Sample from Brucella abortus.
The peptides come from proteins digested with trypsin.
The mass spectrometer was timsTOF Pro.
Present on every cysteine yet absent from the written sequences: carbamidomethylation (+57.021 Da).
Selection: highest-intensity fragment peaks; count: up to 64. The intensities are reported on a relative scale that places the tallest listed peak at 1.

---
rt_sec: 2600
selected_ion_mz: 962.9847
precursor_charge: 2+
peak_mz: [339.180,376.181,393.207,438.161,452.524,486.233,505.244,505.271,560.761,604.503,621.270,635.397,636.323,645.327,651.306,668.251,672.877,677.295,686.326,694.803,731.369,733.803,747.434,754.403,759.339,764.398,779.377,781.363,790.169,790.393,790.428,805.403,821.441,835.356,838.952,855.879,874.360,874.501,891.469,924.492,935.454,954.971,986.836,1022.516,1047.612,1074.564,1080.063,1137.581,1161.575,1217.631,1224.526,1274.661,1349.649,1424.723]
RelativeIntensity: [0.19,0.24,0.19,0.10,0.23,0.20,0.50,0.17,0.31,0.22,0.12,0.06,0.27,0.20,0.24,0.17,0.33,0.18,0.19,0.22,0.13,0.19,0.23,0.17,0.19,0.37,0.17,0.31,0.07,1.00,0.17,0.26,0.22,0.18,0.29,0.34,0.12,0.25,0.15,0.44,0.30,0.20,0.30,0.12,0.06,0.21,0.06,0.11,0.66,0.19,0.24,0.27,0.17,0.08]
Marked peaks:
376.181: b3+
486.233: b4-H2O+
505.271: y5+
636.323: y6+
651.306: b5+
764.398: b6+
790.393: y8+
1161.575: y12+
1274.661: y13+
Proposed peptide: FLDQFLGSQVPGMSGSVR - 90%
PTMs: none
Elemental formula: C85H133N23O26S
Theoretical neutral mass: 1923.9513 Da
Explained intensity: 27%
Backbone bonds with an ion: 6 of 17
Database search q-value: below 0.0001
Source protein: Tellurite resistance TerB family protein (BruAb1_0886, Q57DN3)
Residues: 7-24
Taxon: Brucella abortus
Neutral mass: 1923.955 Da
Order not fixed by the main ion series: F1-D3, Q4-F5, G7-V10, P11-G12, S14-R18